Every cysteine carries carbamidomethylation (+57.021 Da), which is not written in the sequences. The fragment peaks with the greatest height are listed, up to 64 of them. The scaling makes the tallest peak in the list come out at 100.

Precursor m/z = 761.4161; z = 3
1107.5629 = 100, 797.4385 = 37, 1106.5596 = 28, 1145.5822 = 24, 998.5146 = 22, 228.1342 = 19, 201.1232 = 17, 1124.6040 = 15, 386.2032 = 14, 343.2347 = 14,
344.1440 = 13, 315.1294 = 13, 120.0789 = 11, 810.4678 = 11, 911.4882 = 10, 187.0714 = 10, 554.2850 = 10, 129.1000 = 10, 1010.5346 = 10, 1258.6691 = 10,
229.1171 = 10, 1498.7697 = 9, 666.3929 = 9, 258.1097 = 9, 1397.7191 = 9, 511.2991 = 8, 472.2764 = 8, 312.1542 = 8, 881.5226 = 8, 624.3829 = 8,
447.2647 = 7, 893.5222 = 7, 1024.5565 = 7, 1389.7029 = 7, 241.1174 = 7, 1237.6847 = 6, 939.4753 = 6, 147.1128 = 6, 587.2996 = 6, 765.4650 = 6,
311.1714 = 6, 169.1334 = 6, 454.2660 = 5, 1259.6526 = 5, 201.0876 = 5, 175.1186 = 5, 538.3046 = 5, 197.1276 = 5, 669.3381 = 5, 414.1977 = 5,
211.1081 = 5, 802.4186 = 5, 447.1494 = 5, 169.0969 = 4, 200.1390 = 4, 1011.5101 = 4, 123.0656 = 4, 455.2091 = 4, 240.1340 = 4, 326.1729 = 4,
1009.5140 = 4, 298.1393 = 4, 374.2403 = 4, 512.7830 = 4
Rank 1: VQKPVNVQMLFSNPLDEPVK (confident)
Matched intensity: 37% | Bond coverage: 13 of 19 | Observed mass: 2281.226 Da | Stretches of unproven order: V1-Q2, K3-N6, P14-L15, P18-V19
Annotation: y7+ = 797.4385; y10+ = 1145.5822; y9+ = 998.5146; b2+ = 228.1342; y3+ = 343.2347; immonium F = 120.0789; y8+ = 911.4882; y11+ = 1258.6691; b6+ = 666.3929; y4+ = 472.2764; b8++ = 447.2647; b8+ = 893.5222; b9+ = 1024.5565; y12+ = 1389.7029; y1+ = 147.1128; y5+ = 587.2996; b7+ = 765.4650; int(PVN) = 311.1714; y4-H2O+ = 454.2660; int(PVNVQM) = 669.3381; b2-NH3+ = 211.1081; a2+ = 200.1390; int(PLD) = 326.1729; b9++ = 512.7830

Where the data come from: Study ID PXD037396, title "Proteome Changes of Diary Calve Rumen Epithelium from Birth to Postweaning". Sample source (organism): Bos taurus. The sample: strain: Holstein; material: rumen epithelium. Protein cleavage by trypsin. The instrument was Q Exactive HF, and the fragmentation method was HCD.